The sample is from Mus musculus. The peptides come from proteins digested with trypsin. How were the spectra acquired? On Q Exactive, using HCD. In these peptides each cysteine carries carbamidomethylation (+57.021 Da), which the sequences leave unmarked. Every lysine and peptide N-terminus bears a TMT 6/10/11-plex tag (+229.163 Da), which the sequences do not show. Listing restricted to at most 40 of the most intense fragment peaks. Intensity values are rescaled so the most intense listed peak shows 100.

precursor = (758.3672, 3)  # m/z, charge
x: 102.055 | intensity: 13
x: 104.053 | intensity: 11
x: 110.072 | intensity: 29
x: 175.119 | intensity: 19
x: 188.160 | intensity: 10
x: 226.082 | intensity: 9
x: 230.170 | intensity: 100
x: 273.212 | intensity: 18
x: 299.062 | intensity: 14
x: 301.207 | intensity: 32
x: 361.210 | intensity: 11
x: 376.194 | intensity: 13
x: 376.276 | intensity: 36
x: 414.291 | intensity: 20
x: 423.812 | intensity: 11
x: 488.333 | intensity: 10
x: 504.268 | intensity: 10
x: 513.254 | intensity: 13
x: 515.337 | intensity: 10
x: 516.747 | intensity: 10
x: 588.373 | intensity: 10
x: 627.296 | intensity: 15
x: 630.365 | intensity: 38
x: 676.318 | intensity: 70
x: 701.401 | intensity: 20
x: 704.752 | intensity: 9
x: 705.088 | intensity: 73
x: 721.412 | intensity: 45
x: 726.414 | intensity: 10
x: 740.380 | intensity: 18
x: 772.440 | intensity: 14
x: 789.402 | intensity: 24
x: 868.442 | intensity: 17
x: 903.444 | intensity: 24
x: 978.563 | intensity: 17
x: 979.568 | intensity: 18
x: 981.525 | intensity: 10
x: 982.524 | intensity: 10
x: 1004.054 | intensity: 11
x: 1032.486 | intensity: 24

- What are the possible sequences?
  ME[+14.0157]GDLNEMEIQLNHSNR [high]

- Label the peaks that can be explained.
  * 230.17 = whole tag
* 676.32 = b4
* 110.07 = immonium H
* 1032.49 = b7
* 789.40 = b5
* 903.44 = b6
* 175.12 = y1
* 740.38 = y6
* 868.44 = y7
* 627.30 = y5
* 376.19 = y3
* 513.25 = y4
* 102.06 = immonium E
* 104.05 = immonium M
* 361.21 = b1
* 982.52 = y8 iso1
* 504.27 = b2
* 981.53 = y8